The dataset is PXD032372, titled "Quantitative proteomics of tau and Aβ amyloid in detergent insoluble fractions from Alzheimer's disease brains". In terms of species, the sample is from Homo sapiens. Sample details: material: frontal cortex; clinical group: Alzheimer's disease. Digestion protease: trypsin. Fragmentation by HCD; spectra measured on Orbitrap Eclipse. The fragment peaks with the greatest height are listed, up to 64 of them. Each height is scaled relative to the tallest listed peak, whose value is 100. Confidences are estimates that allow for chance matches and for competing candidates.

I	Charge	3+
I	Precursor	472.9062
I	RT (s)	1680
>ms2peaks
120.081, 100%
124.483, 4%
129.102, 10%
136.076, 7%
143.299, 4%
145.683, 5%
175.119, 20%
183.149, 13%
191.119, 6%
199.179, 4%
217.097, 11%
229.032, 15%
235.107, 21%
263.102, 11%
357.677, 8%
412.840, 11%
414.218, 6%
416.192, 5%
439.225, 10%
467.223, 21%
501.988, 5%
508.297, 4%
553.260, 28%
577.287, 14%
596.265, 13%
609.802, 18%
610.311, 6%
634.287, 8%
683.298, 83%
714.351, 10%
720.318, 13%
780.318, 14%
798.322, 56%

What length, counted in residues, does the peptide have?
A total of 11 residues.

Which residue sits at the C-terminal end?
R = arginine.

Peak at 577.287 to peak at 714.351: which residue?
The distance between the peaks is 137.064, which fits the residue mass of histidine (H), 137.059.

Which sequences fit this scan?
1. TPIYDLHC[+57.0215]NKR (confident, 99%)

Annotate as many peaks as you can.
136.076 immonium Y | 175.119 y1 | 357.677 y5(2+) | 414.218 y6(2+) | 439.225 y10(3+) | 467.223 p-NH3(3+) | 553.260 y8(2+) | 577.287 y4 | 609.802 y9(2+) | 714.351 y5